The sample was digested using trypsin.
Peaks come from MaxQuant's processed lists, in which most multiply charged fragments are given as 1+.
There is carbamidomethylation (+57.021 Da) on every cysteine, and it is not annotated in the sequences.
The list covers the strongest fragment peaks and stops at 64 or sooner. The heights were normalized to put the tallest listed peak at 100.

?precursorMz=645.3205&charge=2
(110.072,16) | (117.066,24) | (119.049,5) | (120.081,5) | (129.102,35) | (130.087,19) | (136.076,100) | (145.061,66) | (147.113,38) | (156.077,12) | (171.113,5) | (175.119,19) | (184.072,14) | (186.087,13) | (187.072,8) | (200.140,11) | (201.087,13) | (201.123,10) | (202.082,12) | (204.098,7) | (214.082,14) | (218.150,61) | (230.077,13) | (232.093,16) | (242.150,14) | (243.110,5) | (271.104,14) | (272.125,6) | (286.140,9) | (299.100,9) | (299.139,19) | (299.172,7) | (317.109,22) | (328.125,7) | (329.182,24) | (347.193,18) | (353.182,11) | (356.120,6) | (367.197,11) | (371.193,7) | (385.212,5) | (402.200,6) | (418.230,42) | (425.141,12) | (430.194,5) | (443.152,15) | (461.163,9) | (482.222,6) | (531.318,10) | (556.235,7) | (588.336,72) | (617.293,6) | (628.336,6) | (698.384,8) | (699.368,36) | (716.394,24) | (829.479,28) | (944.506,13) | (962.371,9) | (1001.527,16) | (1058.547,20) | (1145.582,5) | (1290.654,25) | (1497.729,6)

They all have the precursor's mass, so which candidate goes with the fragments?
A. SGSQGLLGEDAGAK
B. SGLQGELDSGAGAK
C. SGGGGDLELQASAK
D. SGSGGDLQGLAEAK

Candidate D. How many b and y ions match? 6 for A, 4 for B, 5 for C and 15 for D.

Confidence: 99%
Assignments:
| m/z | ion |
|---|---|
| 117.07 | a2 |
| 129.10 | y1-H2O |
| 130.09 | y1-NH3 |
| 145.06 | b2 |
| 147.11 | y1 |
| 171.11 | int(GL) |
| 184.07 | int(GSG-H2O) |
| 186.09 | int(QG) |
| 200.14 | y2-H2O |
| 201.09 | int(AE) |
| 201.12 | y2-NH3 |
| 202.08 | int(GSG) |
| 204.10 | a3 |
| 214.08 | b3-H2O |
| 218.15 | y2 |
| 230.08 | int(GGD) |
| 232.09 | b3 |
| 242.15 | int(LQ) |
| 271.10 | b4-H2O |
| 272.13 | int(AEA) |
| 286.14 | int(GDL) |
| 299.17 | int(LQG) |
| 317.11 | int(SGGD) |
| 328.13 | b5-H2O |
| 329.18 | y3-H2O |
| 347.19 | y3 |
| 371.19 | int(GLAE) |
| 418.23 | y4 |
| 443.15 | b6-H2O |
| 461.16 | b6 |
| 531.32 | y5 |
| 556.24 | b7-H2O |
| 588.34 | y6 |
| 698.38 | y7-H2O |
| 699.37 | y7-NH3 |
| 716.39 | y7 |
| 829.48 | y8 |
| 944.51 | y9 |
| 1001.53 | y10 |
| 1058.55 | y11 |
| 1145.58 | y12 |